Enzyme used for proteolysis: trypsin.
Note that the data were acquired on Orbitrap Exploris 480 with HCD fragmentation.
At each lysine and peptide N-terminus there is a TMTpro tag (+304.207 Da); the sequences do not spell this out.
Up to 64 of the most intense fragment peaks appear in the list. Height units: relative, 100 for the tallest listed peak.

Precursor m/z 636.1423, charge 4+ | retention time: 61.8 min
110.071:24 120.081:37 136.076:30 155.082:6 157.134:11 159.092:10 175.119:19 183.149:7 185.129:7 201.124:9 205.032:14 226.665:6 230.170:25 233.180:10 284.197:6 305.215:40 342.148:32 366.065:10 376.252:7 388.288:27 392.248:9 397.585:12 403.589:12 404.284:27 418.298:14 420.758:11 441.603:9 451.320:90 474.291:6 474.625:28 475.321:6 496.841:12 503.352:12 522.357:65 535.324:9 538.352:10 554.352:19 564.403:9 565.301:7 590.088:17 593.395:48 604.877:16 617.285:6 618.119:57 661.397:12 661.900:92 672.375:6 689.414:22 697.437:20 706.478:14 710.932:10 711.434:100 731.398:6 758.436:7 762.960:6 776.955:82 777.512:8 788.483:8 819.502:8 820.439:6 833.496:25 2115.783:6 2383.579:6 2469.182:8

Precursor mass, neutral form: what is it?
First m/z − 1.00728, then × 4: 2540.540 Da.

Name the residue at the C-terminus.
Lysine (K).

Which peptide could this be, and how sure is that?
VVGKDTNVMLVALAAK
Match confidence: confident, 99%

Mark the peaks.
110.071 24 ?
120.081 37 ?
136.076 30 ?
155.082 6 ?
157.134 11 AL-CO internal
159.092 10 ?
175.119 19 ?
183.149 7 ?
185.129 7 AL internal
201.124 9 ?
205.032 14 ?
226.665 6 ?
230.170 25 ?
233.180 10 ?
284.197 6 LVA internal
305.215 40 tag ion
342.148 32 ?
366.065 10 ?
376.252 7 ?
388.288 27 ?
392.248 9 ?
397.585 12 ?
403.589 12 ?
404.284 27 b1
418.298 14 ?
420.758 11 ?
441.603 9 ?
451.320 90 y1
474.291 6 ?
474.625 28 ?
475.321 6 ?
496.841 12 b4²⁺
503.352 12 b2
522.357 65 y2
535.324 9 y15⁴⁺
538.352 10 ?
554.352 19 b5²⁺
564.403 9 ?
565.301 7 ?
590.088 17 ?
593.395 48 y3
604.877 16 b6²⁺
617.285 6 ?
618.119 57 ?
661.397 12 y13³⁺
661.900 92 b7²⁺
672.375 6 ?
689.414 22 ?
697.437 20 ?
706.478 14 y4
710.932 10 ?
711.434 100 b8²⁺
731.398 6 ?
758.436 7 ?
762.960 6 ?
776.955 82 b9²⁺
777.512 8 y5
788.483 8 ?
819.502 8 ?
820.439 6 ?
833.496 25 b10²⁺
2115.783 6 ?
2383.579 6 ?
2469.182 8 ?